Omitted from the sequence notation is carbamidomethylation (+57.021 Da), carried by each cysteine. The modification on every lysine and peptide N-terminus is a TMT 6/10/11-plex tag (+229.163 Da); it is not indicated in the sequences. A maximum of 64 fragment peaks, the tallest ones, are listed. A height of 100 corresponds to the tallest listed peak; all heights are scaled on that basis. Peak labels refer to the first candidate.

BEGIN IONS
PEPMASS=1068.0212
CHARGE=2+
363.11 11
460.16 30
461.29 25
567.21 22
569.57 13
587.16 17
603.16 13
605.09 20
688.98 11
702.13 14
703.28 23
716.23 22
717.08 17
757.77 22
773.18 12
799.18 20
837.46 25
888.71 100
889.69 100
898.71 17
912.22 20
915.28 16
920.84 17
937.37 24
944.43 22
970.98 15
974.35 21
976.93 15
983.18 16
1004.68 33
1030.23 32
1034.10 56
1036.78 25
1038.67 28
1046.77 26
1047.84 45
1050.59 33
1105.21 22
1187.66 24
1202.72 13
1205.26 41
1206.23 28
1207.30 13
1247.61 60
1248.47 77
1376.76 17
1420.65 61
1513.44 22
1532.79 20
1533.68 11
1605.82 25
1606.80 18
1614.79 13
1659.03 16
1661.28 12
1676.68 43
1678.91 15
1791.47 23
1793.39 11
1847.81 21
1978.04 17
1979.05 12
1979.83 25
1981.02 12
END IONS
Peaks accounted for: 603.16 -> y4, 702.13 -> y5, 888.71 -> y6, 1205.26 -> y9, 460.16 -> b2, 716.23 -> b5, 1247.61 -> b10, 1532.79 -> b12, 799.18 -> b6-H2O, 1206.23 -> y9 iso1, 1533.68 -> b12 iso1
Candidate sequences:
* DDAGQTLTTDWVQWNR (strong, 90%)
Calculated monoisotopic mass: 2134.0282 Da
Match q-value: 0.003
From protein: Outer membrane protein assembly factor BamC (bamC, P0A903)
Protein positions: 135-150
Neutral mass: 2134.028 Da
Order taken from the database: D1-D2, A3-Q5, T6-L7, T8-D10, Q13-R16

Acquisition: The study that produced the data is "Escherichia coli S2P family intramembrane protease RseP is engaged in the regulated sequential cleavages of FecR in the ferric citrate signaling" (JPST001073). The sample was sourced from Escherichia coli. Recorded for this sample: strain: K-12 ΔrseA ΔrseP (KK377); material: cells; extract: membrane fraction; medium: L broth with 0.4% glucose, 1 mM IPTG, 1 mM cAMP; time: mid-log phase; method: TMT 6-plex, SPS-MS3, Orbitrap Fusion Lumos, CID ion trap MS2; tmt channels: RseP wild type and RseP(E23Q) mutant, 3 replicates each. The peptides come from proteins digested with trypsin. The fragment scans are low resolution (about ±0.5 m/z).